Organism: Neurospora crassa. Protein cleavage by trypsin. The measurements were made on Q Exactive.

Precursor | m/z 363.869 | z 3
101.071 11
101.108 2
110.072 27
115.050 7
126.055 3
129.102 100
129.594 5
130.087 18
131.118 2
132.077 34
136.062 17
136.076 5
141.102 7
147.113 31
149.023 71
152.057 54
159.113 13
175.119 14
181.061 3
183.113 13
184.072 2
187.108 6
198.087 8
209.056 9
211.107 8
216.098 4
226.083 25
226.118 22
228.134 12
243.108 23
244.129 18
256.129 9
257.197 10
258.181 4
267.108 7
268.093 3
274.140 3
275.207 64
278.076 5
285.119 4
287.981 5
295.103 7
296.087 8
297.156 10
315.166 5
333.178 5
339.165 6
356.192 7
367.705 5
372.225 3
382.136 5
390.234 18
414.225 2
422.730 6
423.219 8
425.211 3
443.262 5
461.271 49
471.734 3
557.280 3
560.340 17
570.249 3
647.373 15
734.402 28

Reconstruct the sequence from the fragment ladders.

Precursor m/z 363.869 at 3+ works out to 1088.585 Da neutral mass.

y ladder as read from the C-terminus, with water plus a proton (19.018) as the base:
y1 147.113: +128.095 = K
y2 275.207: +128.094 = K
y3 390.234: +115.027 = D
y4 461.271: +71.037 = A
y5 560.340: +99.069 = V
y6 647.373: +87.033 = S
y7 734.402: +87.029 = S
MH+ - last y ion: 355.19 = a gap that this step does not resolve

b-ion series, N-terminus onward, starting at 1.007 (a proton):
b2 228.134: +227.127 = a gap that may be A + R, or L/I + N, or Q + V (this step gives no order)
b3 356.192: +128.058 = Q

These singly charged ions give only part of the sequence: {227.127}QSSVADKK.

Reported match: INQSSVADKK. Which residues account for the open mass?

227.127: IN, 227.127 by calculation
Its calculated mass is 1088.583 Da, and the precursor gives 1088.585.

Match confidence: very high, 99%
Fragment annotation: immonium Q (101.071); immonium K (101.108); y1-H2O (129.102); y2-NH3²⁺ (129.594); y1-NH3 (130.087); y1 (147.113); y3-NH3²⁺ (187.108); b2-NH3 (211.107); b2 (228.134); int SSV-H2O (256.129); y2-H2O (257.197); y2-NH3 (258.181); int SSV (274.140); y2 (275.207); int ADK (315.166); b3-NH3 (339.165); b3 (356.192); y7²⁺ (367.705); y3-H2O (372.225); y3 (390.234); y8-H2O²⁺ (422.730); y8-NH3²⁺ (423.219); b4-H2O (425.211); y4-H2O (443.262); y4 (461.271); y5 (560.340); y6 (647.373); y7 (734.402)